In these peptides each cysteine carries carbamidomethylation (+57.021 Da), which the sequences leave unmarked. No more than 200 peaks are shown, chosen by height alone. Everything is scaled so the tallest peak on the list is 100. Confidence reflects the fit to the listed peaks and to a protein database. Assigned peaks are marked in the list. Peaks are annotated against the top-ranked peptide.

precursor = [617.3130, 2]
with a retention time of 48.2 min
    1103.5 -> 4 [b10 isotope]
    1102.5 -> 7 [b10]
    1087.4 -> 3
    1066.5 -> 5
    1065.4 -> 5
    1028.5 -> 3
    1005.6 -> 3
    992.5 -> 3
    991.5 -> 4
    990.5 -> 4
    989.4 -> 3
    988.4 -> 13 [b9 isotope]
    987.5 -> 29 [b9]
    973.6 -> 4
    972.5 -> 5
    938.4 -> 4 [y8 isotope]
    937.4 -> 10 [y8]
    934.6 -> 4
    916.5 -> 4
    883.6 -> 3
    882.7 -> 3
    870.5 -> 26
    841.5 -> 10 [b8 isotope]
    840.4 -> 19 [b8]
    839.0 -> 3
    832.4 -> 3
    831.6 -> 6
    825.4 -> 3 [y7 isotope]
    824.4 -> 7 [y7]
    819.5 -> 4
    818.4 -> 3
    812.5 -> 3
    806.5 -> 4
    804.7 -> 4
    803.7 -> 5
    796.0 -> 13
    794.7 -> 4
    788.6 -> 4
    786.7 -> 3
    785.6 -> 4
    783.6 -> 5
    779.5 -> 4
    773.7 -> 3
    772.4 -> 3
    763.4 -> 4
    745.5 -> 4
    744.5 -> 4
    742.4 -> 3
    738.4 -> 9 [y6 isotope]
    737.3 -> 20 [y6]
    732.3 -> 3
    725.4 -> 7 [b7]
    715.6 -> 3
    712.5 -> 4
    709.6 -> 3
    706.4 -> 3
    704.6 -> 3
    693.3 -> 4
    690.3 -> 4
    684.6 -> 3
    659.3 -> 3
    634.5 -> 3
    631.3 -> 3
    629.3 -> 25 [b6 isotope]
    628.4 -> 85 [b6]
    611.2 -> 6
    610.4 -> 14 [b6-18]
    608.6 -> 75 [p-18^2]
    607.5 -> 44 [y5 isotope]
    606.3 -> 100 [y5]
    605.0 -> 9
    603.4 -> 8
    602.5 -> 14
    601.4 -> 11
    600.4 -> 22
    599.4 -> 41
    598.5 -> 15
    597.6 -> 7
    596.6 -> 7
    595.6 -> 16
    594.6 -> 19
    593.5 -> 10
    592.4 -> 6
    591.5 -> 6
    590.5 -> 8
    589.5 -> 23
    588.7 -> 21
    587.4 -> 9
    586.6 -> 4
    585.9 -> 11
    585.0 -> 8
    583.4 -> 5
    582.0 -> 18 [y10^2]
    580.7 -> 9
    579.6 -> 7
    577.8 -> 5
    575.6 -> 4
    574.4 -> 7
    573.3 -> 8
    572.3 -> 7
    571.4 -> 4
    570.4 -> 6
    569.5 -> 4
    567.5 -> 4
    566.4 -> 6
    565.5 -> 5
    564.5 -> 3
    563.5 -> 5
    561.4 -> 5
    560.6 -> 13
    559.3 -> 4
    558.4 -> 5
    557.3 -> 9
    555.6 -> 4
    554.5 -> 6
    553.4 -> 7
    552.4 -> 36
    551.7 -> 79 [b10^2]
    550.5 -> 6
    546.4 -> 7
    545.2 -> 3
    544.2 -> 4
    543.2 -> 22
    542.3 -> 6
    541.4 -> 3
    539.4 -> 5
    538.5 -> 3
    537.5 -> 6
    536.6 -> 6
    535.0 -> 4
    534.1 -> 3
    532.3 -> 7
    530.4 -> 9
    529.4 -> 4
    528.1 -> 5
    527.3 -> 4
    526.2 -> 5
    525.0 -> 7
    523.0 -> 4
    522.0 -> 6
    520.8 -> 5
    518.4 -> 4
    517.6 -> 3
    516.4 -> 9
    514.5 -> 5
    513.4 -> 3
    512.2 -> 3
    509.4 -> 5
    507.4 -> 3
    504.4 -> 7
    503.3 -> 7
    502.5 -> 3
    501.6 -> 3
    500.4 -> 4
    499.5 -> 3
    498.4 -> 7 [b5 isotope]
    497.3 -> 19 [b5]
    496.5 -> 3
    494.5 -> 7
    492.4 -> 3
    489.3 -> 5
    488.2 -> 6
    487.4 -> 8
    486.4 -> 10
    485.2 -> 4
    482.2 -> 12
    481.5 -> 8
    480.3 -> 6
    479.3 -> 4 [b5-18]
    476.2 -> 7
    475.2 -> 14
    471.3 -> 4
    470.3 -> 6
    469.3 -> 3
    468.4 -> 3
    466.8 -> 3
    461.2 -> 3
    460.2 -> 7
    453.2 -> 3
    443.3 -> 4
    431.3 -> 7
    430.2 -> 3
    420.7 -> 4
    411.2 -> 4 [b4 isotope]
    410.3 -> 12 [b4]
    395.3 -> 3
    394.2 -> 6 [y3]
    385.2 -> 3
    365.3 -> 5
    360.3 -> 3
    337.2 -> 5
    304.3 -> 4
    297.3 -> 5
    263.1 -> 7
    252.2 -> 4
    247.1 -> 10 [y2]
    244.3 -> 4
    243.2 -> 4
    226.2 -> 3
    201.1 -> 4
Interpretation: APKISMPDFDL (confident, 99%)
Mods: none; Monoisotopic mass: 1232.6111 Da; Precursor mass error: +0.3 ppm; Matched intensity: 38%; Cleavages seen: 9 of 10; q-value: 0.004; Observed mass: 1232.611 Da; Peptide ends: one end was not made by the enzyme; Order not shown by the fragments: P2-K3

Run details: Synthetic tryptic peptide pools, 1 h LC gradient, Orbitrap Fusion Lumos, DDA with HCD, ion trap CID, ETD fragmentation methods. Sample details: run type: standard; material: synthetic tryptic peptide pool. Fragmentation method: CID. Expect fragment mass errors of up to 0.5 m/z. Sample: chemically synthesised peptides.